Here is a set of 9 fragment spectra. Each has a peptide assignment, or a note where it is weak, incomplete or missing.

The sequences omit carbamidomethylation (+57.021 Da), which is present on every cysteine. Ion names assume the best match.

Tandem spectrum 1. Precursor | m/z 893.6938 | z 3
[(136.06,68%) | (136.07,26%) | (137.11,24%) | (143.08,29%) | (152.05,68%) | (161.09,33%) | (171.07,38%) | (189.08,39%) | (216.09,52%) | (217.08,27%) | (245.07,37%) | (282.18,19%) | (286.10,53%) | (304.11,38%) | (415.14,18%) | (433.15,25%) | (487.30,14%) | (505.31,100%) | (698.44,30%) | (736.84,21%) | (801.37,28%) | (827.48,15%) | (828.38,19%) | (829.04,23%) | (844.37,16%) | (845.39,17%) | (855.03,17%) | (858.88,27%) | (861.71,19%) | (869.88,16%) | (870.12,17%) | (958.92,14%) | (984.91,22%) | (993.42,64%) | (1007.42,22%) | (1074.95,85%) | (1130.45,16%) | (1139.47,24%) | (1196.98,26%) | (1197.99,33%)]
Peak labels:
* 505.31 = y4
* 698.44 = y6 +GK(+8)
* 827.48 = y7 +E
* 736.84 = y12++
* 801.37 = y13++ +E
* 858.88 = y14++ +D
* 958.92 = y16++ +EA
* 189.08 = b2 +ST
* 304.11 = b3 +D
* 433.15 = b4 +E
* 137.11 = y1-H2O
* 487.30 = y4-H2O
* 993.42 = y17-H3PO4++
* 1074.95 = y18-H3PO4++
* 1139.47 = y19-H3PO4++
* 1196.98 = y20-H3PO4++
* 171.07 = b2-H2O
* 286.10 = b3-H2O
* 415.14 = b4-H2O
* 161.09 = a2
* 217.08 = internal TD
* 245.07 = internal DE
* 136.07 = imm(Y)
Likeliest peptide: STDEYS(ph)EADEEEEEEEGK(+8)PSR(+10)K(+8)
Assignment confidence: 99%
Species: Homo sapiens

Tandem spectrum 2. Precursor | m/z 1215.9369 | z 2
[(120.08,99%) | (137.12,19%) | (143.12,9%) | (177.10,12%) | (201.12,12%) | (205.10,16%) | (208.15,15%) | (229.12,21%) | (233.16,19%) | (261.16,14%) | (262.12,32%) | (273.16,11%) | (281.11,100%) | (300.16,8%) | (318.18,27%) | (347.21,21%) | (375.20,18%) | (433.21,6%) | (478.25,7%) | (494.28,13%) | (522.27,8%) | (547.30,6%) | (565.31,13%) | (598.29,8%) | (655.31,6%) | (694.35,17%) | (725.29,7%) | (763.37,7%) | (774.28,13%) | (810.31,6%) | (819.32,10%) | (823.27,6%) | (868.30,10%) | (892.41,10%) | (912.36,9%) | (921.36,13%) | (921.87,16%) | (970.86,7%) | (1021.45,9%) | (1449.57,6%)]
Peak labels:
* 281.11 = y2 +FD
* 598.29 = y5 +FGL
* 655.31 = y6 +G
* 229.12 = b2 +VE
* 300.16 = b3 +A
* 565.31 = b5 +K(+8)E
* 694.35 = b6 +E
* 823.27 = b13++
* 433.21 = y4-H2O
* 547.30 = b5-H2O
* 763.37 = b7-H3PO4
* 892.41 = b8-H3PO4
* 1021.45 = b9-H3PO4
* 774.28 = b13-H3PO4++
* 868.30 = b15-H3PO4++
* 201.12 = a2
* 177.10 = internal GF-CO
* 205.10 = internal GF
* 208.15 = internal AK(+8)
* 233.16 = internal LF-CO
* 261.16 = internal LF
* 262.12 = internal GFG
* 318.18 = internal FGL
* 375.20 = internal GFGL
* 120.08 = imm(F)
Likeliest peptide: VEAK(+8)EES(ph)EES(ph)DEDMGFGLFD
Assignment confidence: 99%

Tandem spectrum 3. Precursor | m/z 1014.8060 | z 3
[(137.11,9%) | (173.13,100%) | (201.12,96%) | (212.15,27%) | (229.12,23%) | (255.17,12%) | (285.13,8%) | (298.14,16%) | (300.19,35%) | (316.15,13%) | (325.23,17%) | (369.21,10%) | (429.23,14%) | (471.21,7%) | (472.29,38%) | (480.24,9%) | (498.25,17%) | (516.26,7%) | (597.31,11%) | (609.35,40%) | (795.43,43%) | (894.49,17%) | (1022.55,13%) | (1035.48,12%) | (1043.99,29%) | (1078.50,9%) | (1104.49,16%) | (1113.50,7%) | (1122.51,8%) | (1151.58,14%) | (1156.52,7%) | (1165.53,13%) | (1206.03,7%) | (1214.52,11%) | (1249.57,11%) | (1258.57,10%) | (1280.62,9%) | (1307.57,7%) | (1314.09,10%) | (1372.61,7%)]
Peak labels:
* 212.15 = y2 +GK(+8)
* 325.23 = y3 +L
* 472.29 = y4 +F
* 609.35 = y5 +H
* 795.43 = y6 +W
* 894.49 = y7 +V
* 1022.55 = y8 +Q
* 1151.58 = y9 +E
* 1280.62 = y10 +E
* 1043.99 = y17++
* 1214.52 = y20++ +SSS(ph)
* 1307.57 = y22++ +SV
* 201.12 = b2 +SL
* 300.19 = b3 +V
* 429.23 = b4 +E
* 516.26 = b5 +S
* 137.11 = y1-H2O
* 1035.48 = y17-NH3++
* 1078.50 = y18-H3PO4++
* 1165.53 = y20-H3PO4++
* 1206.03 = y20-NH3++
* 1258.57 = y22-H3PO4++
* 498.25 = b5-H2O
* 597.31 = b6-H2O
* 173.13 = a2
* 229.12 = internal VE
* 285.13 = internal HF
* 298.14 = internal VES-H2O
* 316.15 = internal VES
* 471.21 = internal WHF
Likeliest peptide: SLVESVSSS(ph)PNK(+8)ESNEEEQVWHFLGK(+8)
Assignment confidence: 85%
Runners-up: SLVESVSS(ph)SPNK(+8)ESNEEEQVWHFLGK(+8) [5%]; SLVESVS(ph)SSPNK(+8)ESNEEEQVWHFLGK(+8) [5%]
These differ only in where the modification sits.
Species: Homo sapiens

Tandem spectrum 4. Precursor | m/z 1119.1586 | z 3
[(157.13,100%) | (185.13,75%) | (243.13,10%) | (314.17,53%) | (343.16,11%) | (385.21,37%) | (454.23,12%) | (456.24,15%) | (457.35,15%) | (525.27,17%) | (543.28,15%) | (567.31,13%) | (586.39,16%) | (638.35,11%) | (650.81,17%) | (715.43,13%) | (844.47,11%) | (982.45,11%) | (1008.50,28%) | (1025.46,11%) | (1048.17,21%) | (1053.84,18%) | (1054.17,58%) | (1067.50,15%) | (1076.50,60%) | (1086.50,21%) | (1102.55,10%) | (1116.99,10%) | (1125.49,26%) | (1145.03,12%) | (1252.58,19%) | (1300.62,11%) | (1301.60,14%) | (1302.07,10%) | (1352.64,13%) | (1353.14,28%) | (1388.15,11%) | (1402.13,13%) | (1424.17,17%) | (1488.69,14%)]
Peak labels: no assignments
Likeliest peptide: no reliable match

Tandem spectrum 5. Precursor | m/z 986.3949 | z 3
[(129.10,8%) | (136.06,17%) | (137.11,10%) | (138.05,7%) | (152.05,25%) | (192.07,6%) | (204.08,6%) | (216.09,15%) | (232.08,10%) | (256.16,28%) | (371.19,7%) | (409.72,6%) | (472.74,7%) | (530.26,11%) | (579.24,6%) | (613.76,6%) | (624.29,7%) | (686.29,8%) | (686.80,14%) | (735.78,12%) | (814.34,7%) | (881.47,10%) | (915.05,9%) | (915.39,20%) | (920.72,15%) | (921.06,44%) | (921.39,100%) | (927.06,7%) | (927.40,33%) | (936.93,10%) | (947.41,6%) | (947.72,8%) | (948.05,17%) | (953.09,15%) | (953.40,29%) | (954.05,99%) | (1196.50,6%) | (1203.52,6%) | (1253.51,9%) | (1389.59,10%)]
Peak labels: no assignments
Likeliest peptide: no confident match

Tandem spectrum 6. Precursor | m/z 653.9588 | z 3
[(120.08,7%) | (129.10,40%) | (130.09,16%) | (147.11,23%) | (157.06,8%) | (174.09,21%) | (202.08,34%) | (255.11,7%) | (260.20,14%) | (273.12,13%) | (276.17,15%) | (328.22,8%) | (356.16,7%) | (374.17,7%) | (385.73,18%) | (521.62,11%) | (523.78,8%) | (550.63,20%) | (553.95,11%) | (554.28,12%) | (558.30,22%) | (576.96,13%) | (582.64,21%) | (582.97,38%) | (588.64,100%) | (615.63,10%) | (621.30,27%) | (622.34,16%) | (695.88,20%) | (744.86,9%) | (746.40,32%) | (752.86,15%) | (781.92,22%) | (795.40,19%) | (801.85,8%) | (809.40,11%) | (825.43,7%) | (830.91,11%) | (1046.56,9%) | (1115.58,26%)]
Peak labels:
* 147.11 = y1 +K
* 260.20 = y2 +I
* 202.08 = b2 +NS
* 273.12 = b3 +A
* 374.17 = b4 +T
* 129.10 = y1-H2O
* 130.09 = y1-NH3
* 328.22 = y6-H3PO4++
* 385.73 = y7-H3PO4++
* 1046.56 = y9-H3PO4
* 523.78 = y9-H3PO4++
* 744.86 = y12-H3PO4++
* 830.91 = y14-H3PO4++
* 255.11 = b3-H2O
* 356.16 = b4-H2O
* 801.85 = b14-H3PO4++
* 174.09 = a2
* 621.30 = p-H3PO4+++
* 120.08 = imm(F)
Likeliest peptide: NSATFKS(ph)FEDRVGT(ph)IK
Assignment confidence: 98%
Species: Homo sapiens

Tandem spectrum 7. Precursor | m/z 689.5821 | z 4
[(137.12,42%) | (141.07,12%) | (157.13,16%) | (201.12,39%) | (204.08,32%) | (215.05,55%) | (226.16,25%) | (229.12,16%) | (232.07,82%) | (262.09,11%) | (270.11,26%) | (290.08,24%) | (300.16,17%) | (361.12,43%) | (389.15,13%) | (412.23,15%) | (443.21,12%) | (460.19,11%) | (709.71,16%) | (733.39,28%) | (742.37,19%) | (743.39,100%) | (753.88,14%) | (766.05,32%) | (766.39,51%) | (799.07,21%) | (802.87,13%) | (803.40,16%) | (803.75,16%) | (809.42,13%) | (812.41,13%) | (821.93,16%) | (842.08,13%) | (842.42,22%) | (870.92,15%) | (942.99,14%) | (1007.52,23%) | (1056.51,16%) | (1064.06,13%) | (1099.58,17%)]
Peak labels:
* 226.16 = y2 +AK(+8)
* 412.23 = y4 +GE
* 743.39 = y7 +PPH
* 802.87 = y14++
* 870.92 = y15++ +K(+8)
* 1056.51 = y18++ +EEI
* 742.37 = y19+++ +L
* 766.05 = y20+++ +A
* 799.07 = y21+++ +V
* 842.08 = y22+++ +E
* 232.07 = b2 +AC
* 361.12 = b3 +E
* 460.19 = b4 +V
* 137.12 = y1-H2O
* 812.41 = y8-H3PO4
* 753.88 = y14-H3PO4++
* 821.93 = y15-H3PO4++
* 942.99 = y17-H3PO4++
* 1007.52 = y18-H3PO4++
* 1064.06 = y19-H3PO4++
* 1099.58 = y20-H3PO4++
* 204.08 = a2
* 201.12 = internal EV-CO
* 229.12 = internal EV
* 262.09 = internal CE-CO
* 290.08 = internal CE
* 300.16 = internal EVA
* 389.15 = internal CEV
* 443.21 = internal ALEE
* 766.39 = y20+++ iso1
* 842.42 = y22+++ iso1
Likeliest peptide: ACEVALEEIK(+8)AETEK(+8)QS(ph)PPHGEAK(+8)
Assignment confidence: 98%
Species: Homo sapiens

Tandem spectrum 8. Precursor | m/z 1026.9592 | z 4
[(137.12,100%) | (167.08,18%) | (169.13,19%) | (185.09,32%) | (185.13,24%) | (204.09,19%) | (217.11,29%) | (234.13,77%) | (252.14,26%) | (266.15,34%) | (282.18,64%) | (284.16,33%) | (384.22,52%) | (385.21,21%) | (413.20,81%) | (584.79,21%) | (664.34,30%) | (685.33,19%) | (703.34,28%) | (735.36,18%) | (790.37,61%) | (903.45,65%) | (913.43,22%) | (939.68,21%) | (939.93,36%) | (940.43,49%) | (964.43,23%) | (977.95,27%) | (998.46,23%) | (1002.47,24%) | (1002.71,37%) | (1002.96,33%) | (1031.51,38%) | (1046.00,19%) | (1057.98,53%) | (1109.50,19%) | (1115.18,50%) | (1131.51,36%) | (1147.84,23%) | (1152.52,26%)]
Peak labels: no assignments
Likeliest peptide: no reliable match

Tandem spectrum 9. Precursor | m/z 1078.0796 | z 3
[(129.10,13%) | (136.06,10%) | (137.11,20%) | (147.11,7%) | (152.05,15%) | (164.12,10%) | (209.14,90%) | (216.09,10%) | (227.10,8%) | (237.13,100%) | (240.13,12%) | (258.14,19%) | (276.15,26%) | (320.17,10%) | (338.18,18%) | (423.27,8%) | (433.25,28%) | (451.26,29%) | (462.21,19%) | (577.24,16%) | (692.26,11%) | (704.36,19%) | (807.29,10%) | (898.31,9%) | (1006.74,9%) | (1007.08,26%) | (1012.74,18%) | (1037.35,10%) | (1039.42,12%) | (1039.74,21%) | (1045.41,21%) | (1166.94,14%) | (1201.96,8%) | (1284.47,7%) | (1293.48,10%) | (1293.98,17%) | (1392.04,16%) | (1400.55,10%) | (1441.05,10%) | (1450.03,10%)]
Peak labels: no assignments
Likeliest peptide: none found

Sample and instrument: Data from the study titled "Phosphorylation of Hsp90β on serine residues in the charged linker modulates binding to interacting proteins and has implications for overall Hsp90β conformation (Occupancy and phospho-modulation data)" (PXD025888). Sample from Homo sapiens. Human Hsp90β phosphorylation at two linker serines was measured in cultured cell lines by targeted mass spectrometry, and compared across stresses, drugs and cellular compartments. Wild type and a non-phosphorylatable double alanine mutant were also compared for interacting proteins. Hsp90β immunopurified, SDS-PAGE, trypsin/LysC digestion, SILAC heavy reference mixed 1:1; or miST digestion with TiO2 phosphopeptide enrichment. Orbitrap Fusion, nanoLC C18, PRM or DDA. Instrument for these spectra: Orbitrap Fusion.